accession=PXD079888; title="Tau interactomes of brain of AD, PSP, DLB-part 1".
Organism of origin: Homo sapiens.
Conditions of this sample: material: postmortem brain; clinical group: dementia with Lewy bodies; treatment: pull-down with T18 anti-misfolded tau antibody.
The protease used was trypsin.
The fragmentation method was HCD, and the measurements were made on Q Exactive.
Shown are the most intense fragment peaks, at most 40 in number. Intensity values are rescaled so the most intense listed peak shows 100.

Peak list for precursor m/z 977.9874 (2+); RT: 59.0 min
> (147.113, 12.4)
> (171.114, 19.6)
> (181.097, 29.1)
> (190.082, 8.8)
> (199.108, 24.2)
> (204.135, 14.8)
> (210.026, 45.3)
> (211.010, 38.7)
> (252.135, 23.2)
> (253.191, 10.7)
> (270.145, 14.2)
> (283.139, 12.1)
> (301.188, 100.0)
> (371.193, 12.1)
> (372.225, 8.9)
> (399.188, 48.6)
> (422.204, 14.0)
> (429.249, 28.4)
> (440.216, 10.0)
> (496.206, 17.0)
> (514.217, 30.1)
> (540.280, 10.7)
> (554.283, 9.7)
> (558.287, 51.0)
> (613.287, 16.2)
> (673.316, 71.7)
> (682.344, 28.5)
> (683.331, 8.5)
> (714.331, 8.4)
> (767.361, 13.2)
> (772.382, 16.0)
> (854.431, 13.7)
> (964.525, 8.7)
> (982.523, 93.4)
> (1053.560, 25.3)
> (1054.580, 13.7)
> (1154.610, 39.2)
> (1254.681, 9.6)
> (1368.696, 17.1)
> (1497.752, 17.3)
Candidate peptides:
* STPTAEDVTAPLVDEGAPGK 99%
PTMs: none; Elemental formula: C83H135N21O33; Calculated mass: 1953.9531 Da; Error: +3.6 ppm; Share of listed intensity explained: 76%; Backbone bonds with an ion: 13 of 19; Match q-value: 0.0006; Protein: Microtubule-associated protein tau (MAPT, P10636); Position in protein: 68-87; Observed mass: 1953.960 Da
Peak annotations: y(1) +K 147.113 | y(2) +G 204.135 | y(3) +P 301.188 | y(4) +A 372.225 | y(5) +G 429.249 | y(6) +E 558.287 | y(7) +D 673.316 | y(8) +V 772.382 | y(10) +PL 982.523 | y(11) +A 1053.560 | y(12) +T 1154.610 | y(14) +DV 1368.696 | y(15) +E 1497.752 | y(6)-H2O 540.280 | b(5)-H2O 440.216 | internal TP-CO 171.114 | internal TP-H2O 181.097 | internal TP 199.108 | internal PTA-H2O 252.135 | internal PTA 270.145 | internal GAPG 283.139 | internal TPTA 371.193 | internal PTAE 399.188 | internal PTAED 514.217 | internal PLVDE 554.283 | internal PTAEDV 613.287